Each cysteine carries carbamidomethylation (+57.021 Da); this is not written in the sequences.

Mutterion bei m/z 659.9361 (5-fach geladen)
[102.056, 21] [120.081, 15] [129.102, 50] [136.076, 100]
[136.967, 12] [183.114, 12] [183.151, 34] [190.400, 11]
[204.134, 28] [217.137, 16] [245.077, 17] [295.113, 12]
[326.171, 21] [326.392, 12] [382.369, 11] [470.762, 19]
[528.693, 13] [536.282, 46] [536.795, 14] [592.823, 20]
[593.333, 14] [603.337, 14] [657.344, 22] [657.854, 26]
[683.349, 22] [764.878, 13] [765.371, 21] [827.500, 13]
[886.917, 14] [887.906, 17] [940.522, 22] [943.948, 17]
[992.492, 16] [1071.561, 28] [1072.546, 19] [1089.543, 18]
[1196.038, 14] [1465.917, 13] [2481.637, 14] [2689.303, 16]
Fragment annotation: 204.13 = y2 +GK | 603.34 = y10++ | 683.35 = y11++ +C | 764.88 = y12++ +Y | 886.92 = y14++ +DE | 940.52 = b8 | 470.76 = b8++ | 1071.56 = b9 +M | 536.28 = b9++ | 592.82 = b10++ +I | 657.34 = b11++ +E | 129.10 = y1-H2O | 1089.54 = y9-NH3 | 245.08 = internal DE | 295.11 = internal YM | 326.17 = internal PID | 102.06 = immonium E | 120.08 = immonium F | 136.08 = immonium Y
Likeliest peptide: KHGLEVIYMIEPIDEYCVQQLKEFEGK
Match confidence: 90%
Chemical formula: C149H231N35O45S2 | Theoretical neutral mass: 3294.6305 Da | Source protein: Heat shock protein HSP 90-alpha (HSP90AA1, P07900) | Protein's organism: Homo sapiens

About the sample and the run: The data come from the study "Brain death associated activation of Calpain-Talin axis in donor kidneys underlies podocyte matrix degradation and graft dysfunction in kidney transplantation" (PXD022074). Organism(s): Homo sapiens. For digestion, trypsin was used. The instrument used was Q Exactive HF.